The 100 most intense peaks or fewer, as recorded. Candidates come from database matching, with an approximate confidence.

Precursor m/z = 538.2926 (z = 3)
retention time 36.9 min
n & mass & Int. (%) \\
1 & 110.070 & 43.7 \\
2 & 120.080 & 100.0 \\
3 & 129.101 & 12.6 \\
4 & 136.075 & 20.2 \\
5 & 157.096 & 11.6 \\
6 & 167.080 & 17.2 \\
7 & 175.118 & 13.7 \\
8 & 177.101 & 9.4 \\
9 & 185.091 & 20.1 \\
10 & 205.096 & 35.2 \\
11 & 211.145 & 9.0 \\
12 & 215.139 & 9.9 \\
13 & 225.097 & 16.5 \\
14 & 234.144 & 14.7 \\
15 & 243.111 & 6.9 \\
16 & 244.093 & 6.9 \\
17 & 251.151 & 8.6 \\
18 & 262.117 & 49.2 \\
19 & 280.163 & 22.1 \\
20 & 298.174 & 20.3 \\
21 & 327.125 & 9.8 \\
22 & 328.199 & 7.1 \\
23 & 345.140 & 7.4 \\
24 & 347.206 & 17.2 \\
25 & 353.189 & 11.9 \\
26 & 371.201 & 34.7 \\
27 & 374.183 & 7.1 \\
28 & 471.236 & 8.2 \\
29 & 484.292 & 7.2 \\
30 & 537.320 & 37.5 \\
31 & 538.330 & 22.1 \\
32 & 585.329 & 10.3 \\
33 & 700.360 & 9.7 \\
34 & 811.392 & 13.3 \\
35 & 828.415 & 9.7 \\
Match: FGGLPSLIQDTLHSK (prob. 0.99)
Molecular formula: C73H117N19O22
Calculated monoisotopic mass: 1611.8621 Da
Precursor error: -3.8 ppm
Matched intensity: 77%
Cleavages seen: 8 of 14
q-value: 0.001
Residues the ladder does not order: F1-G2, L4-I8, S14-K15
Annotated peaks:
110.070  immonium H
120.080  immonium F
129.101  y1-H2O
157.096  int. PS-CO
167.080  int. PS-H2O
177.101  a2
185.091  int. PS
205.096  b2
215.139  int. TL
225.097  int. HS
234.144  y2
244.093  int. QD
251.151  int. LH
262.117  b3
280.163  int. LPS-H2O
298.174  int. LPS
327.125  int. QDT-H2O
345.140  int. QDT
353.189  y3-H2O
371.201  y3
484.292  y4
585.329  y5
700.360  y6
811.392  y7-NH3
828.415  y7

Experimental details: Species listed for the study: Rattus norvegicus and Clonorchis sinensis. The sample: time: adult stage. The protease here was trypsin. Acquisition was done on LTQ Orbitrap Elite.